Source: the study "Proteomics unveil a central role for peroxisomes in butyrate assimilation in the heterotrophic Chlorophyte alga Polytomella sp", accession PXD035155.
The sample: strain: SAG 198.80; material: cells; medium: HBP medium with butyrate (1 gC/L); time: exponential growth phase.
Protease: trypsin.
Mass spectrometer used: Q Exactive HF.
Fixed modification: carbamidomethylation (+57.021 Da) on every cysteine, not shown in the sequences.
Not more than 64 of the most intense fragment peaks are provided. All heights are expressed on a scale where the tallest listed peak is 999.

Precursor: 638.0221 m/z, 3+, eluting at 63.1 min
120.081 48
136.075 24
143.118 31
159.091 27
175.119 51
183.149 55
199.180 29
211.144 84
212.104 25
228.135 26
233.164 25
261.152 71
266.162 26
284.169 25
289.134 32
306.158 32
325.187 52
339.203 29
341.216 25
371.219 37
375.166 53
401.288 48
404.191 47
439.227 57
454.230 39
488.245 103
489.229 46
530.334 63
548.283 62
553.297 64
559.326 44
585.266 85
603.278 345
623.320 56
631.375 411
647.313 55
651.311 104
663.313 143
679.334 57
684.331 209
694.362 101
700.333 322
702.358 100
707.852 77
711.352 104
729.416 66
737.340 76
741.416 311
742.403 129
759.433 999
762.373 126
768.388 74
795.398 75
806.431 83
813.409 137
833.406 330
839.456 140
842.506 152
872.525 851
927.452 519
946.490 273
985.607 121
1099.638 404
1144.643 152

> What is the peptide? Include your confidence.
1) NPYIDPINILQTEILR - 98%

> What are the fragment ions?
759.433 = y6, 872.525 = y7, 927.452 = b8, 631.375 = y5, 1099.638 = y9, 603.278 = b5, 700.333 = b6, 741.416 = y6-H2O, 813.409 = b7, 742.403 = y6-NH3, 985.607 = y8, 488.245 = b4, 585.266 = b5-H2O, 211.144 = int(PI), 795.398 = b7-H2O, 530.334 = y4, 183.149 = int(PI-CO), 375.166 = b3, 325.187 = int(PIN), 175.119 = y1, 401.288 = y3, 371.219 = y6-H2O++, 228.135 = int(IN), 341.216 = int(INI), 212.104 = b2, 136.075 = imm(Y)